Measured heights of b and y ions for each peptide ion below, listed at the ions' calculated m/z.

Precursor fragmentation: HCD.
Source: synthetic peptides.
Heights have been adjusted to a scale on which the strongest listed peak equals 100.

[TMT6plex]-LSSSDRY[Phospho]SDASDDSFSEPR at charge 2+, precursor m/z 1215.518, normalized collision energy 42
175.119 27 y1
272.172 100 y2
343.254 13 b1
430.286 7 b2
488.246 3 y4
517.318 5 b3
604.350 3 b4
635.315 4 y5
660.787 4 b9^2
719.377 16 b5
722.347 34 y6
797.335 5 b12^2
837.374 18 y7
875.478 4 b6
1110.470 12 y10
1320.567 5 b9

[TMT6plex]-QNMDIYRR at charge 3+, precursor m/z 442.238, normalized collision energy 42
166.114 2 y2^2
175.119 100 y1
247.645 9 y3^2
304.187 77 y4^2
331.220 5 y2
358.229 56 b1
361.701 3 y5^2
472.272 71 b2
484.243 4 y7^2
494.283 10 y3
603.312 8 b3
607.367 4 y4
718.339 28 b4
722.394 1 y5
831.423 1 b5
967.478 1 y7

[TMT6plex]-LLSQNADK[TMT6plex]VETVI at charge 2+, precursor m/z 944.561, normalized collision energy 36
231.170 6 y2
343.254 94 b1
456.338 68 b2
543.370 24 b3
664.901 59 b8^2
671.429 18 b4
714.435 51 b9^2
778.956 100 b10^2
785.472 17 b5
829.480 84 b11^2
856.509 17 b6
879.014 40 b12^2
917.587 36 y6
971.536 52 b7
1032.614 6 y7
1103.651 7 y8
1217.694 6 y9
1345.752 3 y10
1432.785 7 y11
1545.869 4 y12

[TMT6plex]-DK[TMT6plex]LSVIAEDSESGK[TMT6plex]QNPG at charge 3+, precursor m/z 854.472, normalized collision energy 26
173.092 60 y2
287.135 24 y3
345.197 12 b1
415.194 8 y4
451.789 12 b4^2
458.756 8 y7^2
501.323 44 b5^2
557.865 72 b6^2
593.384 64 b7^2
657.905 56 b8^2
715.419 100 b9^2
758.935 44 b10^2
772.451 8 y5
823.456 76 b11^2
829.473 48 y6
866.972 48 b12^2
895.483 12 b13^2
916.505 40 y7
1045.548 12 y8
1074.112 28 b14^2
1109.110 8 y17^2
1114.724 8 b6
1132.580 24 y9
1138.141 32 b15^2
1185.761 4 b7
1195.162 64 b16^2
1247.607 16 y10
1376.649 8 y11
1429.830 4 b9
1447.686 12 y12

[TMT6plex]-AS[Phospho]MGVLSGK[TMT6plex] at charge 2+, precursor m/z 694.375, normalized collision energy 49
301.207 100 b1
376.276 41 y1
433.297 55 y2
468.206 3 b2
520.329 67 y3
633.413 37 y4
732.482 7 y5
789.503 16 y6
920.544 3 y7

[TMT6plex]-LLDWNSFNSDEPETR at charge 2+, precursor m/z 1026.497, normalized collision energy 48
175.119 61 y1
276.167 77 y2
343.254 78 b1
405.209 2 y3
456.338 26 b2
502.262 48 y4
571.365 100 b3
631.305 14 y5
757.445 8 b4
833.364 1 y7
871.488 10 b5
958.520 3 b6

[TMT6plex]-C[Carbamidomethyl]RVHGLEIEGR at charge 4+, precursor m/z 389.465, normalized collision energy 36
175.119 30 y1
232.140 58 y2
261.481 20 b4^3
273.655 21 b2^2
280.488 4 b5^3
323.189 4 b3^2
361.183 67 y3
389.219 2 y10^3
390.201 4 b1
391.718 35 b4^2
420.229 100 b5^2
474.267 26 y4
476.771 31 b6^2
505.275 1 y9^2
541.292 38 b7^2
546.302 6 b2
603.310 10 y5
645.370 3 b3
782.429 1 b4
839.451 2 b5

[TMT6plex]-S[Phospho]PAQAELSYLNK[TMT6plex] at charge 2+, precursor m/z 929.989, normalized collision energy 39
376.276 95 y1
397.169 100 b1
490.319 91 y2
565.258 13 b3
603.403 61 y3
693.317 18 b4
764.354 4 b5
766.466 36 y4
853.498 56 y5
893.397 7 b6
966.582 26 y6
1006.481 2 b7
1095.625 16 y7
1166.662 18 y8
1294.720 5 y9
1365.758 3 y10
1462.810 12 y11

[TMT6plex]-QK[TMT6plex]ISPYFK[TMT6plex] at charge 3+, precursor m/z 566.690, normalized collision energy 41
120.081 9 imm F
358.247 79 b2^2
376.276 82 y1
414.789 38 b3^2
458.305 62 b4^2
523.344 73 y2
588.363 26 b6^2
661.897 14 b7^2
670.921 22 y7^2
686.407 34 y3
715.487 27 b2
783.460 100 y4
828.571 14 b3
870.492 55 y5
915.603 13 b4
983.576 18 y6

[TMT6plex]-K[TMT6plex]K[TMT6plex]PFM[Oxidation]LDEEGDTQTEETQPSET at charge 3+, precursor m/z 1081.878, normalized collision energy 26
249.108 4 y2
336.140 4 y3
433.193 100 y4
472.847 2 b2^2
561.251 6 y5
662.299 2 y6
782.480 5 b7^2
791.342 1 y7
847.002 1 b8^2
911.523 3 b9^2
944.686 1 b2
997.547 7 b11^2
1048.071 2 b12^2
1112.100 5 b13^2
1162.624 4 b14^2
1227.146 7 b15^2
1291.667 8 b16^2
1342.191 6 b17^2
1406.220 26 b18^2